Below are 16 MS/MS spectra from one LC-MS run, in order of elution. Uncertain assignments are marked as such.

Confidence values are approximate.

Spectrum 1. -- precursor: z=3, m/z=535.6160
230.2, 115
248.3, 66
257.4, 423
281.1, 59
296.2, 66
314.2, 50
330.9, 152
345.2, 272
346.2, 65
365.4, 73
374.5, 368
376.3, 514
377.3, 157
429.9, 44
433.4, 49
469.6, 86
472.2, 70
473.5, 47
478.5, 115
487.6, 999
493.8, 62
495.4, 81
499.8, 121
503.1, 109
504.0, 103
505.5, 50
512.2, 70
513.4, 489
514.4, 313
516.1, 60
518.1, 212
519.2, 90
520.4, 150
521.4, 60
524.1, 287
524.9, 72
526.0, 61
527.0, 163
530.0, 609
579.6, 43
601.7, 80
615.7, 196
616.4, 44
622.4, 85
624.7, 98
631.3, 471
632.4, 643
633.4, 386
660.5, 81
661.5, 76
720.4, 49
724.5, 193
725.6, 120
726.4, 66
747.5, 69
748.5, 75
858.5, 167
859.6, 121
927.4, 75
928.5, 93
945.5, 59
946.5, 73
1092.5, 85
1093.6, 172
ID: [TMT6plex]-N[Deamidated]GTEPESFHK[TMT6plex] (very strong, 98%)
Annotated peaks: 257.4 = y2^2, 330.9 = y3^2, 345.2 = b1, 374.5 = y4^2, 376.3 = y1, 377.3 = y1+i, 473.5 = b7^2, 478.5 = y6-H2O^2, 487.6 = y6^2, 495.4 = y2-H2O, 513.4 = y2, 530.0 = parent-H2O^3, 615.7 = b9^2, 631.3 = y9^2, 632.4 = b4, 660.5 = y3, 747.5 = y4, 858.5 = b6, 927.4 = b7-H2O, 945.5 = b7, 1092.5 = b8

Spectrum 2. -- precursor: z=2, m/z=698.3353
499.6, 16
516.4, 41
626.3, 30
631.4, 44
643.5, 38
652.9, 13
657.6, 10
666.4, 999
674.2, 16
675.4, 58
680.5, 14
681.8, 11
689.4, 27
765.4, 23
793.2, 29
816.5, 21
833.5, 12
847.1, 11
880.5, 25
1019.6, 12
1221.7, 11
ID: [TMT6plex]-M[Oxidation]GESDDS[Formyl]ILR (weak, 40%) or something else (weak, 60%)
Annotated peaks: 516.4 = y4, 631.4 = y5, 689.4 = parent-H2O^2, 765.4 = b5, 816.5 = y7-NH3, 880.5 = b6, 1221.7 = b9

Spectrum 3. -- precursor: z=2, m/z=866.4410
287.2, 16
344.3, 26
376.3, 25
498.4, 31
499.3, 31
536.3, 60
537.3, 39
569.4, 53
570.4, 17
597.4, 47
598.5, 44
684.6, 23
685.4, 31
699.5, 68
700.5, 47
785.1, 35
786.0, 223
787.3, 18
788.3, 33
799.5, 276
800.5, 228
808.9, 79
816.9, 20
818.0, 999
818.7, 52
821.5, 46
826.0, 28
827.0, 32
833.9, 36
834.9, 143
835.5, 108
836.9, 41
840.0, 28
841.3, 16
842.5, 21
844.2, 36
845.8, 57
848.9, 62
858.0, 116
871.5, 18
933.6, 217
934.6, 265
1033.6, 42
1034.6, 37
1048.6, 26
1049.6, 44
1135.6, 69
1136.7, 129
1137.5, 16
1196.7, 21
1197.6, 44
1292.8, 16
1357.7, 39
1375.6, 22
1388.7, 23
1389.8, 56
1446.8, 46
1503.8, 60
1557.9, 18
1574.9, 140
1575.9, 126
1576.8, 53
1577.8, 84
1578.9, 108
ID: [TMT6plex]-GGPGVSDAYYC[Carbamidomethyl]K[TMT6plex] (very strong, 99%)
Annotated peaks: 287.2 = b1, 344.3 = b2, 376.3 = y1, 498.4 = b4, 536.3 = y2, 569.4 = a5, 597.4 = b5, 684.6 = b6, 699.5 = y3, 799.5 = b7, 842.5 = a8, 933.6 = y5, 1033.6 = b9, 1048.6 = y6, 1135.6 = y7, 1196.7 = b10, 1388.7 = y10

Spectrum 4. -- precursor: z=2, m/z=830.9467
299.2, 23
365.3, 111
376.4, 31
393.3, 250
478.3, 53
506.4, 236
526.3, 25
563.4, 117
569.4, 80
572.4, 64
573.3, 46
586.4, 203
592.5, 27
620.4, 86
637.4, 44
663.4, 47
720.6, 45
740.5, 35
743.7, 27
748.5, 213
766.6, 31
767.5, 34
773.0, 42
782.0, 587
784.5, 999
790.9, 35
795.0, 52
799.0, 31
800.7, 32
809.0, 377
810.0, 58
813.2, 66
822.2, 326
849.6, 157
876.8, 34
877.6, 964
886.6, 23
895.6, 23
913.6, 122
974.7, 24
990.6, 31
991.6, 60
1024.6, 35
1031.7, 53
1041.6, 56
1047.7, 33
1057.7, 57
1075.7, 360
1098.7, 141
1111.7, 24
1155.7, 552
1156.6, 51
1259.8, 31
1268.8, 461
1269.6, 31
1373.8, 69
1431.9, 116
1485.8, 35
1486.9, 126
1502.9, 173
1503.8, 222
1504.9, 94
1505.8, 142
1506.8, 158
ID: [TMT6plex]-YLGGQEPTPSNIR (very strong, 99%)
Annotated peaks: 365.3 = a1, 393.3 = b1, 506.4 = b2, 563.4 = b3, 586.4 = y5, 592.5 = a4, 620.4 = b4, 720.6 = a5, 748.5 = b5, 766.6 = y7-H2O, 767.5 = y7-NH3, 784.5 = y7, 822.2 = parent-H2O^2, 849.6 = a6, 877.6 = b6, 895.6 = y8-H2O, 913.6 = y8, 974.7 = b7, 1024.6 = y9-NH3, 1041.6 = y9, 1047.7 = a8, 1057.7 = b8-H2O, 1075.7 = b8, 1098.7 = y10, 1155.7 = y11, 1156.6 = y11+i, 1259.8 = b10, 1268.8 = y12, 1269.6 = y12+i, 1373.8 = b11, 1486.9 = b12

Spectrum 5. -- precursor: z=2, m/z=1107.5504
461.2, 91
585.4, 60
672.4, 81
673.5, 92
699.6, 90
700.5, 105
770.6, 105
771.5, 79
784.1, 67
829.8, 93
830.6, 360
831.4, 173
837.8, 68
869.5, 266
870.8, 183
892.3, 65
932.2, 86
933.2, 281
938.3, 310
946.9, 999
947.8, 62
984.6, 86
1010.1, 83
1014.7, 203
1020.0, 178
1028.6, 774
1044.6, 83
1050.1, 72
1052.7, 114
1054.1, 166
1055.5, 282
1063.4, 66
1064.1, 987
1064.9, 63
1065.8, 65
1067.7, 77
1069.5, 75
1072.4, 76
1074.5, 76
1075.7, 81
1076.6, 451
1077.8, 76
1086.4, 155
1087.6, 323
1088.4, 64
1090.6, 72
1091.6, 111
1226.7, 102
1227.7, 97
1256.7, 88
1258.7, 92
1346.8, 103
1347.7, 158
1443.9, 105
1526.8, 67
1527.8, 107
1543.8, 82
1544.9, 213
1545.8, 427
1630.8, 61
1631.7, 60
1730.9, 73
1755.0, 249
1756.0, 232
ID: [TMT6plex]-GAQVNAVNQNGC[Carbamidomethyl]TPLHYAA (weak, 45%) or something else (weak, 55%)
Annotated peaks: 461.2 = y4, 585.4 = b4, 673.5 = y12^2, 699.6 = b5, 770.6 = b6, 869.5 = b7, 1526.8 = b13-NH3, 1543.8 = b13

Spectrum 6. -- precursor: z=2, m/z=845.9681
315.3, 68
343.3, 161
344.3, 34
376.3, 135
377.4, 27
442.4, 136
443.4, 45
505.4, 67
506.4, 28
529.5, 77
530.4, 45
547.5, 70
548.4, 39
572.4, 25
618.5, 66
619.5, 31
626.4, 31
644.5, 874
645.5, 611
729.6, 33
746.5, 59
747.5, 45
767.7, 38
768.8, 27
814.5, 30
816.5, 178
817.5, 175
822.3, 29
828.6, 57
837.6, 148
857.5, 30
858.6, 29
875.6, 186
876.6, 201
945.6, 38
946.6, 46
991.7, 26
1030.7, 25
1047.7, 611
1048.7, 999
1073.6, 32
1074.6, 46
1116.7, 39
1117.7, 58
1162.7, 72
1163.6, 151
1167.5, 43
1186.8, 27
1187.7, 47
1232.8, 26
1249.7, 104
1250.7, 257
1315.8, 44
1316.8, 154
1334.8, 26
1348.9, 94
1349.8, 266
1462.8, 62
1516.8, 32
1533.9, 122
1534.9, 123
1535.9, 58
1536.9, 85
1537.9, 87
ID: [TMT6plex]-IVSN[Deamidated]GDEQLEK[TMT6plex] (very strong, 99%)
Annotated peaks: 315.3 = a1, 343.3 = b1, 376.3 = y1, 377.4 = y1+i, 442.4 = b2, 443.4 = b2+i, 505.4 = y2, 506.4 = y2+i, 529.5 = b3, 618.5 = y3, 619.5 = y3+i, 626.4 = b4-H2O, 644.5 = b4, 729.6 = y4-NH3, 746.5 = y4, 816.5 = b6, 857.5 = y5-H2O, 875.6 = y5, 945.6 = b7, 1030.7 = y7-NH3, 1047.7 = y7, 1073.6 = b8, 1162.7 = y8, 1186.8 = b9, 1249.7 = y9, 1315.8 = b10, 1348.9 = y10

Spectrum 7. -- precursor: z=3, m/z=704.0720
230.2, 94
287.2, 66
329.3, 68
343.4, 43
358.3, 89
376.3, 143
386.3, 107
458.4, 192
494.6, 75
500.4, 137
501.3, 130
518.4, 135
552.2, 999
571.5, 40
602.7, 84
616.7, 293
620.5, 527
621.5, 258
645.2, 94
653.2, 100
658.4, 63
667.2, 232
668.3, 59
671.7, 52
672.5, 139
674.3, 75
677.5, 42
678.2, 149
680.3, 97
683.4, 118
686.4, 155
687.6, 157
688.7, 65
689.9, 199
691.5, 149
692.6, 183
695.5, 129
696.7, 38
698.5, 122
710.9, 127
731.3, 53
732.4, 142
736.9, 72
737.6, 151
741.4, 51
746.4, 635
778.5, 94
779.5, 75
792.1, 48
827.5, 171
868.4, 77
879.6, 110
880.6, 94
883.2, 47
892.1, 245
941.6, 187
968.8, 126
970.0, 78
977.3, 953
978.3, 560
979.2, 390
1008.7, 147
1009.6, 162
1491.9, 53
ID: [TMT6plex]-VEATK[TMT6plex]N[Deamidated]ETSAPFK[TMT6plex] (very strong, 98%)
Annotated peaks: 329.3 = b1, 358.3 = y1-H2O, 376.3 = y1, 458.4 = b2, 552.2 = b6^2, 616.7 = b7^2, 620.5 = y3, 621.5 = y3+i, 667.2 = b8^2, 691.5 = y4, 698.5 = parent-H2O^3, 710.9 = b9^2, 736.9 = b10-H2O^2, 746.4 = b10^2, 778.5 = y5, 827.5 = y11^2, 879.6 = y6, 1008.7 = y7

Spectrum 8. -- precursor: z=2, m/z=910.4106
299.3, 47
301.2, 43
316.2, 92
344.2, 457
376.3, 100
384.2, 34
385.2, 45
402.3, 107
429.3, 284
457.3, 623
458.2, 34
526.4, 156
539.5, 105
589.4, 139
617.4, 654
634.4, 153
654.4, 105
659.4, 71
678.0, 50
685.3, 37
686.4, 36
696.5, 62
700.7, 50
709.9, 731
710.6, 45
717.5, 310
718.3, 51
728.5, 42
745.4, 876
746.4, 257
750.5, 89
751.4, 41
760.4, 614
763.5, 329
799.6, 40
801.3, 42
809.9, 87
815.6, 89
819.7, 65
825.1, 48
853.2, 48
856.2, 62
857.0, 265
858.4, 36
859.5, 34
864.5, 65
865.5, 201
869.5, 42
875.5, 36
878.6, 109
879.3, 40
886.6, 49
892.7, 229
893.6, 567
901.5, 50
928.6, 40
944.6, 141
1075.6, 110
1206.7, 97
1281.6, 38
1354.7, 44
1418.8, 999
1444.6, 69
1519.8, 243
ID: NSVTPDMMEEM[Oxidation]YK[TMT6plex] (strong, 95%)
Annotated peaks: 301.2 = b3, 376.3 = y1, 384.2 = b4-H2O, 385.2 = b4-NH3, 402.3 = b4, 539.5 = y2, 709.9 = y9^2, 728.5 = b7-NH3, 745.4 = b7, 746.4 = b7+i, 760.4 = y10^2, 809.9 = y11^2, 815.6 = y4, 858.4 = b8-H2O, 901.5 = parent-H2O^2, 944.6 = y5, 1075.6 = y6, 1206.7 = y7, 1281.6 = b11, 1418.8 = y9, 1444.6 = b12, 1519.8 = y10

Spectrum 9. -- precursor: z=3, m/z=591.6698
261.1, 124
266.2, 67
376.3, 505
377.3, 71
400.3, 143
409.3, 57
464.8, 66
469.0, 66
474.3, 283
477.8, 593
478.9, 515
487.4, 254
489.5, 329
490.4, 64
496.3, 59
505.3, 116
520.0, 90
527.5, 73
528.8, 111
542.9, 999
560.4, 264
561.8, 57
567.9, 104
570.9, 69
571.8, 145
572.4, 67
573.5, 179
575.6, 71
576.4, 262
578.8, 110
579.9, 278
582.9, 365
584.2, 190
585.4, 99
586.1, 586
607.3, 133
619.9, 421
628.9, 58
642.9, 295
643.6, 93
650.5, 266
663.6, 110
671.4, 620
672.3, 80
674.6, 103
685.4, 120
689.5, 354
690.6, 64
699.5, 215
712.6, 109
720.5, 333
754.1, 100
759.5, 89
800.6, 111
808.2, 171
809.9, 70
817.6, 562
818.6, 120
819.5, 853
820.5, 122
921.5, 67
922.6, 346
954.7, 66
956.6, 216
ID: [TMT6plex]-EDVFVHQT[Formyl]AIK[TMT6plex] (strong, 90%)
Annotated peaks: 376.3 = y1, 377.3 = y1+i, 409.3 = y5^2, 469.0 = y6-H2O^2, 474.3 = b2, 477.8 = y6^2, 489.5 = y2, 490.4 = y2+i, 527.5 = y7^2, 542.9 = b7^2, 560.4 = y3, 573.5 = b3, 586.1 = parent-H2O^3, 607.3 = b8^2, 642.9 = b9^2, 650.5 = y9^2, 689.5 = y4, 720.5 = b4, 817.6 = y5, 818.6 = y5+i, 819.5 = b5, 820.5 = b5+i, 954.7 = y6, 956.6 = b6

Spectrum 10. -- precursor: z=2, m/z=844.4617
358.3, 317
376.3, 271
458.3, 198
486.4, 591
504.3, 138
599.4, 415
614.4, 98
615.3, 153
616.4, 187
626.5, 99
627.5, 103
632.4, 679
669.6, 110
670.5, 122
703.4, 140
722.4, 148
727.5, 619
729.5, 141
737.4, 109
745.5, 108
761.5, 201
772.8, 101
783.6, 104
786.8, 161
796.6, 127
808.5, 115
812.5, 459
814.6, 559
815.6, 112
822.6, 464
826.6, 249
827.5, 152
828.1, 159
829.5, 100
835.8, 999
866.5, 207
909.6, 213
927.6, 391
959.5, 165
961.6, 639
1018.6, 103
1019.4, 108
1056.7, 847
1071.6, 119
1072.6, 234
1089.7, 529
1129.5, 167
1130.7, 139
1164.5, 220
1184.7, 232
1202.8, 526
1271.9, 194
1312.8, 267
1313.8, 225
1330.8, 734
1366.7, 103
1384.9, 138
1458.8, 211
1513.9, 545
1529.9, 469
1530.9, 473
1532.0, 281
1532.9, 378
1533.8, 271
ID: [TMT6plex]-QQIQSIQ[Deamidated]QSIER (very strong, 98%)
Annotated peaks: 358.3 = b1, 458.3 = a2, 486.4 = b2, 504.3 = y4, 599.4 = b3, 614.4 = y5-H2O, 615.3 = y5-NH3, 632.4 = y5, 727.5 = b4, 761.5 = y6, 796.6 = b5-H2O, 814.6 = b5, 815.6 = b5+i, 835.8 = parent-H2O^2, 909.6 = b6-H2O, 927.6 = b6, 961.6 = y8, 1056.7 = b7, 1071.6 = y9-H2O, 1072.6 = y9-NH3, 1089.7 = y9, 1184.7 = b8, 1202.8 = y10, 1271.9 = b9, 1312.8 = y11-H2O, 1313.8 = y11-H2O+i, 1330.8 = y11, 1366.7 = b10-H2O, 1384.9 = b10, 1513.9 = b11

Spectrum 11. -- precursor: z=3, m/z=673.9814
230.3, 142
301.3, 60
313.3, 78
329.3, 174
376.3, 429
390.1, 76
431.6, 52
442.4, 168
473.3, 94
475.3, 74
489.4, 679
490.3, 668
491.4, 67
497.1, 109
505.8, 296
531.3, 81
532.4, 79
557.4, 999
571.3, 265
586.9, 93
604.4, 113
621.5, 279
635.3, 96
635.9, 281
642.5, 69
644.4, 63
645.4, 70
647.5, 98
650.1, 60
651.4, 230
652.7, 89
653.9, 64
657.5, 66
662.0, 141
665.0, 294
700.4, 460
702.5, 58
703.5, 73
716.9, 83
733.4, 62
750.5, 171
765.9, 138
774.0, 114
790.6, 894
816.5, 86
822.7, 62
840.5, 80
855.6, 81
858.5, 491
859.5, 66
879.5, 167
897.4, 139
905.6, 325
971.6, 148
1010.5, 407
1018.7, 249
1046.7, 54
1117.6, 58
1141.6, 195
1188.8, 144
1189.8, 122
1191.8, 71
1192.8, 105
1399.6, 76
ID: unassigned

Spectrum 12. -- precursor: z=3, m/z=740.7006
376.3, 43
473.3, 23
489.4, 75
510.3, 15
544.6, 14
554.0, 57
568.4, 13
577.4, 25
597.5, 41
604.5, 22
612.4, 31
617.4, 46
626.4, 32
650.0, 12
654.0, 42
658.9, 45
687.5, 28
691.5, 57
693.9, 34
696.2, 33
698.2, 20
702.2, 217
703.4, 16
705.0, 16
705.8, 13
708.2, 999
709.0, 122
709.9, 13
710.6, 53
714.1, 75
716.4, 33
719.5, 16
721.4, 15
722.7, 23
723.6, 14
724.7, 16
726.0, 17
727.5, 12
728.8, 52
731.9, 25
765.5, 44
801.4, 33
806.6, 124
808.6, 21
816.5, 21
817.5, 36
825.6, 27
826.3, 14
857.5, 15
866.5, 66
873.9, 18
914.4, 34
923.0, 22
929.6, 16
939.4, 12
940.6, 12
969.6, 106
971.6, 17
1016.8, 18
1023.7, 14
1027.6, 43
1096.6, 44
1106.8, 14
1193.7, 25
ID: [TMT6plex]-SSS[Phospho]TELLSHYDSDIK[TMT6plex] (weak, 40%) or [TMT6plex]-SS[Phospho]STELLSHYDSDIK[TMT6plex] (very weak, 30%) or [TMT6plex]-S[Phospho]SSTELLSHYDSDIK[TMT6plex] (very weak, 25%)
Annotated peaks under the best match: 473.3 = b3-H3PO4, 489.4 = y2, 554.0 = y7^2, 577.4 = b9-H3PO4^2, 597.5 = y8^2, 604.5 = y3, 626.4 = b9^2, 654.0 = y9^2, 658.9 = b10-H3PO4^2, 691.5 = y4, 702.2 = y10-NH3^2, 708.2 = parent-H3PO4^3, 710.6 = y10^2, 716.4 = b11-H3PO4^2, 765.5 = b11^2, 801.4 = b5, 806.6 = y5, 817.5 = b13-H3PO4^2, 825.6 = y12^2, 866.5 = b13^2, 914.4 = b6, 923.0 = b14^2, 929.6 = b7-H3PO4, 969.6 = y6, 1027.6 = b7, 1193.7 = y8

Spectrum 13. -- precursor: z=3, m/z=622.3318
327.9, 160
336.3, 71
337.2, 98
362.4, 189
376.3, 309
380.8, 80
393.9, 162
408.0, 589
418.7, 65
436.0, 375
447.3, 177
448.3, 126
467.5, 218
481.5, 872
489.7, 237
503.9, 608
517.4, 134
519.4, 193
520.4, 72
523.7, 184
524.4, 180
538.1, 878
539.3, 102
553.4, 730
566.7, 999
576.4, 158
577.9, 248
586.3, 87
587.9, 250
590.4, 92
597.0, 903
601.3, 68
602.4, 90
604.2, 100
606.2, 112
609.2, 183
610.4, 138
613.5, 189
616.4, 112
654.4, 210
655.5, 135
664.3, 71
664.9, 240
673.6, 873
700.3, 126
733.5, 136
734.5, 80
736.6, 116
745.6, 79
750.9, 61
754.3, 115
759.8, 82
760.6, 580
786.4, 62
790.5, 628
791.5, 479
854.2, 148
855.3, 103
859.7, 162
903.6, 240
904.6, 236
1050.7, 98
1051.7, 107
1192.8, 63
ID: [TMT6plex]-MGVHC[Carbamidomethyl]FLGLTATATR picked at isotope +1 (very strong, 99%)
Annotated peaks: 327.9 = b4^2, 408.0 = b5^2, 481.5 = b6^2, 517.4 = b3, 519.4 = y5, 520.4 = y5+i, 538.1 = b7^2, 566.7 = b8^2, 602.4 = y6-H2O, 606.2 = y11^2, 616.4 = parent-H2O^3, 654.4 = b4, 664.3 = b10-H2O^2, 673.6 = b10^2, 733.5 = y7, 734.5 = y7+i, 759.8 = b12^2, 790.5 = y8, 903.6 = y9, 1050.7 = y10, 1192.8 = y11-H2O

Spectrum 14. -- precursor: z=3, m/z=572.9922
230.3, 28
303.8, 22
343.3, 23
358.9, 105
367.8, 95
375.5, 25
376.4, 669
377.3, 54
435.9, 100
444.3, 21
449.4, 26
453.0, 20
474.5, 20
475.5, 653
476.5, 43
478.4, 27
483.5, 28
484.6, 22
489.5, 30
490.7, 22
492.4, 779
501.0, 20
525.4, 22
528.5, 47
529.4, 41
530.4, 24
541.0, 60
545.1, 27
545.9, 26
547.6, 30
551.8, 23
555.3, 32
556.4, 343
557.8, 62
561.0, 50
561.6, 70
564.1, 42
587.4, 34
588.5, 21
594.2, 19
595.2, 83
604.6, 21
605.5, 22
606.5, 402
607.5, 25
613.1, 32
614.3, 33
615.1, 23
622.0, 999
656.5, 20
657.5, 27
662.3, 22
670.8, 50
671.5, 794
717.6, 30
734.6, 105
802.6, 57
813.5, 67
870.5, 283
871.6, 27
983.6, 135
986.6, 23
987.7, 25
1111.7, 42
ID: [TMT6plex]-EVT[Formyl]PEGLQMVK[TMT6plex] (strong, 85%) or something else (very weak, 15%)
Annotated peaks: 303.8 = y3^2, 358.9 = y4-H2O^2, 367.8 = y4^2, 376.4 = y1, 377.3 = y1+i, 435.9 = b6^2, 475.5 = y2, 476.5 = y2+i, 492.4 = b7^2, 556.4 = b8^2, 587.4 = b3, 606.5 = y3, 607.5 = y3+i, 622.0 = b9^2, 671.5 = b10^2, 717.6 = y4-NH3, 734.6 = y4, 813.5 = b5, 870.5 = b6, 871.6 = b6+i, 983.6 = b7, 1111.7 = b8

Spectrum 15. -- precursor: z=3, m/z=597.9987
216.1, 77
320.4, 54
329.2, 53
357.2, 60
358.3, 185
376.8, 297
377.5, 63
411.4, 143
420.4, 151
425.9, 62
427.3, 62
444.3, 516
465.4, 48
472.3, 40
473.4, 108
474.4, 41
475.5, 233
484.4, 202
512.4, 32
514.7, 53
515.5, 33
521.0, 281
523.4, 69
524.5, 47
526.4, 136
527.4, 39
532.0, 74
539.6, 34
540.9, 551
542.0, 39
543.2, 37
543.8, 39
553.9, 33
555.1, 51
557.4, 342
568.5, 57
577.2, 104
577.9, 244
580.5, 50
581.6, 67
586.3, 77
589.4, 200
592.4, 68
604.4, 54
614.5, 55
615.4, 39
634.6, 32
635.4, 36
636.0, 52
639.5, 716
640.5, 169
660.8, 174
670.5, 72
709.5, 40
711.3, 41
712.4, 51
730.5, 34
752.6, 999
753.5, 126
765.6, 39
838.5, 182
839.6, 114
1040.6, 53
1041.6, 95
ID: [TMT6plex]-QPAIISQ[Ammonia-loss]LDPVNER (very weak, 20%) or [TMT6plex]-QPAIISQLDPVN[Ammonia-loss]ER (very weak, 20%) or something else (weak, 60%)
Annotated peaks under the best match: 358.3 = b1, 376.8 = b5^2, 420.4 = b6^2, 427.3 = a2, 521.0 = y9^2, 523.4 = b8-H2O^2, 526.4 = b3, 527.4 = b3+i, 577.2 = y10^2, 614.5 = y5, 639.5 = b4, 640.5 = b4+i, 712.4 = y6-NH3, 752.6 = b5, 753.5 = b5+i, 1040.6 = y9

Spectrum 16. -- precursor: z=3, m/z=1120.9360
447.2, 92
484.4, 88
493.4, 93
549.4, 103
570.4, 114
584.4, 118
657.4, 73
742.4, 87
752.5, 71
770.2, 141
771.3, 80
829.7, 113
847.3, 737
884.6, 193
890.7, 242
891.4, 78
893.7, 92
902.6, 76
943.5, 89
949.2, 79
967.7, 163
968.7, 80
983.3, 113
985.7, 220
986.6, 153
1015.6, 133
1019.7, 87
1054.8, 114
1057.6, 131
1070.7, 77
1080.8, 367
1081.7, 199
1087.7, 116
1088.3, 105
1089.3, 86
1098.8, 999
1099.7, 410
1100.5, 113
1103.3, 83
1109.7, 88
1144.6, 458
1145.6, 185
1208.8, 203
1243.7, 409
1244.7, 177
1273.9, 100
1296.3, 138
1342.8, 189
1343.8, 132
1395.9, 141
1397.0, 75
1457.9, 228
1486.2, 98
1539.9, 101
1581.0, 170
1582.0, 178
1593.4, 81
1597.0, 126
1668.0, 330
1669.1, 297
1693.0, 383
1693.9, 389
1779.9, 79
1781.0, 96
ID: [TMT6plex]-LVNTLNTIPSLGQSPGPVVVSNNSSAHGSQR picked at isotope +1 (strong, 95%)
Annotated peaks: 447.2 = y4, 493.4 = b7^2, 584.4 = y5, 657.4 = b4, 742.4 = y7, 752.5 = b5-H2O, 770.2 = y15^2, 847.3 = y17^2, 884.6 = b6, 890.7 = y18^2, 902.6 = b16-H2O^2, 943.5 = y9, 967.7 = b7-H2O or y29-H2O^3, 983.3 = y20^2, 985.7 = b7, 986.6 = b7+i, 1057.6 = y10, 1070.7 = a8, 1080.8 = b8-H2O, 1098.8 = b8, 1099.7 = b8+i, 1144.6 = y11, 1145.6 = y11+i, 1243.7 = y12, 1244.7 = y12+i, 1342.8 = y13, 1343.8 = y13+i, 1395.9 = b11, 1397.0 = b11+i, 1486.2 = b28^2, 1581.0 = b13, 1582.0 = b13+i, 1593.4 = b30^2, 1668.0 = b14, 1669.1 = b14+i, 1693.0 = y17, 1693.9 = y17+i, 1779.9 = y18, 1781.0 = y18+i

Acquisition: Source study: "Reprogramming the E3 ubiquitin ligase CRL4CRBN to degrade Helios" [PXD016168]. The origin of the sample is Homo sapiens. Conditions of this sample: run type: fraction series; strain: Jurkat; material: cells; health: T-cell acute lymphoblastic leukemia cell line; time: 4 hours; tmt channels: vehicle (DMSO) x3, ALV1 1 µM, ALV2 1 µM; fraction: 18. The protease used was trypsin. Spectra from Orbitrap Fusion Lumos, fragmentation method CID. MS2 resolution: low (0.5 m/z tolerance).